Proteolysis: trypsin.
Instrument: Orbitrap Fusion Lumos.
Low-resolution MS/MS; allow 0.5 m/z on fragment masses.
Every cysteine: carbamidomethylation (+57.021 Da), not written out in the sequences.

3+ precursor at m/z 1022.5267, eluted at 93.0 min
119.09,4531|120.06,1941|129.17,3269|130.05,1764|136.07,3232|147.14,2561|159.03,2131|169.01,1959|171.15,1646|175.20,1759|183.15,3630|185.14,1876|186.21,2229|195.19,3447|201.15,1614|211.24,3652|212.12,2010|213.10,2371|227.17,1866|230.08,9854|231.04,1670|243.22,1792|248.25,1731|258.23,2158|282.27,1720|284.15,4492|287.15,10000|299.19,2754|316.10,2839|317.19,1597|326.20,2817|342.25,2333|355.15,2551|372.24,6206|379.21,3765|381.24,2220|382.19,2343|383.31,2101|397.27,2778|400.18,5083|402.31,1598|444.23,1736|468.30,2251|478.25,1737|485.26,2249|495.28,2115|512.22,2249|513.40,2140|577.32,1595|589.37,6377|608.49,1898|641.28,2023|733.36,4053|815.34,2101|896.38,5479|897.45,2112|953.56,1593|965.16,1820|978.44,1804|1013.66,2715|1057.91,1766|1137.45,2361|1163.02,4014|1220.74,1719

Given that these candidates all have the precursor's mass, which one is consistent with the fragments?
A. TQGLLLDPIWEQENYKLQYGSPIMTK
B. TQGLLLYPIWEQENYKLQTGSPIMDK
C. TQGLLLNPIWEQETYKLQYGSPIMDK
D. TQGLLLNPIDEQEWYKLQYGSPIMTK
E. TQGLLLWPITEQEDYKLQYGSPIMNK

Result: A, TQGLLLDPIWEQENYKLQYGSPIMTK.

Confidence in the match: 99%
Peak identities:
m/z 147.14: y_1
m/z 248.25: y_2
m/z 379.21: y_3
m/z 589.37: y_5
m/z 733.36: y_7
m/z 896.38: y_8
m/z 1057.91: y_17++
m/z 1163.02: y_19++
m/z 1220.74: y_20++
m/z 230.08: b_2
m/z 287.15: b_3
m/z 400.18: b_4
m/z 213.10: b_2-NH3
m/z 382.19: b_4-H2O
m/z 495.28: b_5-H2O
m/z 372.24: a_4
m/z 485.26: a_5
m/z 965.16: b_16++ or y_16++
m/z 136.07: imm(Y)
m/z 159.03: imm(W)
m/z 897.45: y_8 isotope